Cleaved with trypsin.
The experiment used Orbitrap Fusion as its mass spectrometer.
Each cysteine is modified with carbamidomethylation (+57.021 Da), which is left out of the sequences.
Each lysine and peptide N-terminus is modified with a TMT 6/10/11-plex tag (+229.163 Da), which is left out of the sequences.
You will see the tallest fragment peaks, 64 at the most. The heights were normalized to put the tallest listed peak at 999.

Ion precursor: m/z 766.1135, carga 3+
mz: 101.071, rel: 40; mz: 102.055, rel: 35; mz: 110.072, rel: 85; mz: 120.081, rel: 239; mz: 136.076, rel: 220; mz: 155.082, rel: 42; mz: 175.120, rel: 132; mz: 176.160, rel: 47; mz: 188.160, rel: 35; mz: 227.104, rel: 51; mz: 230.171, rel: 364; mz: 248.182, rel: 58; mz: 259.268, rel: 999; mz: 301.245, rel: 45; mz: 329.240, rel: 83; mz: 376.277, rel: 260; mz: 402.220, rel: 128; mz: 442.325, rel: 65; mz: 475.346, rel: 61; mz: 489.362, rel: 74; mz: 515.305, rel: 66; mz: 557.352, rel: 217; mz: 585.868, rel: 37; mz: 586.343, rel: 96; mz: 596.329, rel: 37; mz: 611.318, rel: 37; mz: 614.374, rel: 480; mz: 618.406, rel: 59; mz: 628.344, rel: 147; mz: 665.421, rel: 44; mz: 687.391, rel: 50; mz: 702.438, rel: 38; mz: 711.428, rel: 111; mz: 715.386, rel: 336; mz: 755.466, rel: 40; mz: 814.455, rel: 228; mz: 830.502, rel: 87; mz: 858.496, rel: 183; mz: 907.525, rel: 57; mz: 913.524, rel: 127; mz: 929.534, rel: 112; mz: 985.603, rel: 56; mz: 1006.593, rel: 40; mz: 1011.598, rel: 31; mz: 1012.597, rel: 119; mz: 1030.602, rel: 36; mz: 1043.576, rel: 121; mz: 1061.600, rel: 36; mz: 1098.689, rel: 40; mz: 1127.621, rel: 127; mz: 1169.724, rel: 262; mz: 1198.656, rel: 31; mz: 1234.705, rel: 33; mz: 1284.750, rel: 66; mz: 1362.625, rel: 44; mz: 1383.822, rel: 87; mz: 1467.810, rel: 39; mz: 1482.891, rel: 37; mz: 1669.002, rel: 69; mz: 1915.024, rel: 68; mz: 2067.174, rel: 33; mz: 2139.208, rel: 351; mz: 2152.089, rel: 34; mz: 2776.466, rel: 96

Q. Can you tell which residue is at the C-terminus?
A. Arginine, written R.

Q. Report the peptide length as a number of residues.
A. It contains 17 residues.

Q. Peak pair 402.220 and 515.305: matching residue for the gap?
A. The interval measures 113.085 and matches leucine or isoleucine (L/I), residue mass 113.084.

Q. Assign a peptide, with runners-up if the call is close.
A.
- GDLAEVVVN(deam)ALKPIQDR (firm)

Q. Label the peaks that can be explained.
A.
ion	m/z
y1 +R	175.120
y5	628.344
y6 +K	985.603
y7 +L	1098.689
y8 +A	1169.724
y9 +N(deam)	1284.750
y10 +V	1383.822
y11 +V	1482.891
b2 +GD	402.220
b3 +L	515.305
b4 +A	586.343
b5 +E	715.386
b6 +V	814.455
b7 +V	913.524
b8 +V	1012.597
b9 +N(deam)	1127.621
b10 +A	1198.656
b12 +LK	1669.002
y5-NH3	611.318
a5	687.391
immonium Q	101.071
immonium E	102.055
intact tag	230.171

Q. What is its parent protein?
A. Tryptophan--tRNA ligase (trpS, P21656), residues 271 to 287.

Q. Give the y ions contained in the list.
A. y1, y5, y6, y7, y8, y9, y10 and y11.

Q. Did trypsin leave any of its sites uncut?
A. None.

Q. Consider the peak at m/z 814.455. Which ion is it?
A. m/z 814.455 = b6; the first 6 residues (GDLAEV), charge 1+.